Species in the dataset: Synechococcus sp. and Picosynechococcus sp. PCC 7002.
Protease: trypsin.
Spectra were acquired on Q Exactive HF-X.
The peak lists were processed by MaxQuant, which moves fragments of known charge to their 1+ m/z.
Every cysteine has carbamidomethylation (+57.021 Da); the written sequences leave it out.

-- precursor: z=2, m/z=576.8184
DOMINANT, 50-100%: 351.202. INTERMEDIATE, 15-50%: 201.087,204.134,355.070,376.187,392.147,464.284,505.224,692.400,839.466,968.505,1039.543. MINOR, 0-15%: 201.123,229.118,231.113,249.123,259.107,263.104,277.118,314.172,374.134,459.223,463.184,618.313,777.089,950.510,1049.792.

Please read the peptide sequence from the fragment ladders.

Since the precursor at m/z 576.8184 has charge 2+, its neutral mass is 1151.622 Da.

y ladder (C-terminus first), start = water + proton (19.018):
y2 204.134: +185.116 = a gap (could be G + K, in either order)
y3 351.202: +147.068 = F
y4 464.284: +113.082 = L/I
y6 692.400: +228.116 = a gap (could be D + L/I, or E + V, in either order)
y7 839.466: +147.066 = F
y8 968.505: +129.039 = E
y9 1039.543: +71.038 = A
Subtracting the last y ion from MH+: 113.09 = L/I

What the steps support is LAEF[gap 228.116]LF[gap 185.116]; they leave the rest open. Any L could be I.

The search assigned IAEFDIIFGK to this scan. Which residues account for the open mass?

228.116 = DI (calculated 228.111)
185.116 = GK (calculated 185.116)
Total: 1151.623 Da calculated, 1151.622 Da from the precursor.

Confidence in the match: 0.99
Matched peaks: 201.087 (AE internal), 201.123 (DI-CO internal), 204.134 (y2), 229.118 (DI internal), 249.123 (EF-CO internal), 259.107 (EF-H2O internal), 263.104 (FD internal), 277.118 (EF internal), 314.172 (b3), 351.202 (y3), 374.134 (EFD-H2O internal), 376.187 (FDI internal), 392.147 (EFD internal), 463.184 (AEFD internal), 464.284 (y4), 692.400 (y6), 839.466 (y7), 950.510 (y8-H2O), 968.505 (y8), 1039.543 (y9)